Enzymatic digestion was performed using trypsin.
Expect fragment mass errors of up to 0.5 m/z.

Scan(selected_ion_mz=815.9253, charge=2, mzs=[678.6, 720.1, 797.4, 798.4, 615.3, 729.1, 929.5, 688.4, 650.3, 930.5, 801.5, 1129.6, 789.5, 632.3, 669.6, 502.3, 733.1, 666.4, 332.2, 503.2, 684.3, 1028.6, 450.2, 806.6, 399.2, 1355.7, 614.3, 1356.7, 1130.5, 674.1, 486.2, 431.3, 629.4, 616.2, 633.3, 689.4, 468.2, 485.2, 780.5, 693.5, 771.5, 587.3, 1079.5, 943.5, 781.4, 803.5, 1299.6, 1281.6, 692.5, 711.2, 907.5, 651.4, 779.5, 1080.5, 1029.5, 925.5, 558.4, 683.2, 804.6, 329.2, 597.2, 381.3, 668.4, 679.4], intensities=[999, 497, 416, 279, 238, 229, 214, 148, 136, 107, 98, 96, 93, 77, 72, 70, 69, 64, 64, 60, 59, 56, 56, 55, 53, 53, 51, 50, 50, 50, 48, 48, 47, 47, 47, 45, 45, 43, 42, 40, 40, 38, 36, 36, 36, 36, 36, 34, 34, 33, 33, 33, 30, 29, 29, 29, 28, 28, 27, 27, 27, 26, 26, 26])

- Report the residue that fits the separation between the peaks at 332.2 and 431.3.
  Gap: 99.1 | Match: valine (V) | Residue mass: 99.1

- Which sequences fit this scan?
  SSTPETVQIWAVGQK (prob. 99%)

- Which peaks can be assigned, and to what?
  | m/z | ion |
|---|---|
| 678.6 | y12++ |
| 720.1 | y13-H2O++ |
| 729.1 | y13++ |
| 929.5 | y8 |
| 688.4 | y6 |
| 930.5 | y8 M+1 |
| 801.5 | y7 |
| 1129.6 | b10 or y10 |
| 332.2 | y3 |
| 684.3 | b7-H2O |
| 1028.6 | y9 |
| 1355.7 | y12 |
| 1356.7 | b13 |
| 431.3 | y4 |
| 689.4 | y6 M+1 |
| 943.5 | b9 |
| 1281.6 | b12-H2O |
| 1029.5 | y9 M+1 |
| 925.5 | b9-H2O |

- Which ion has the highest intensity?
  The ion y12++ gives the peak at m/z 678.6; it corresponds to the last 12 residues (PETVQIWAVGQK), charge 2+.

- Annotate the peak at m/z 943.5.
  At m/z 943.5 the ion is b9, which denotes the first 9 residues (SSTPETVQI), charge 1+.

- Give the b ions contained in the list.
  b9 and b13.

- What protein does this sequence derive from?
  COP9 signalosome complex subunit 8 (A0A8W8LIK0), residues 66 to 80; number of other genes with the same peptide: 1.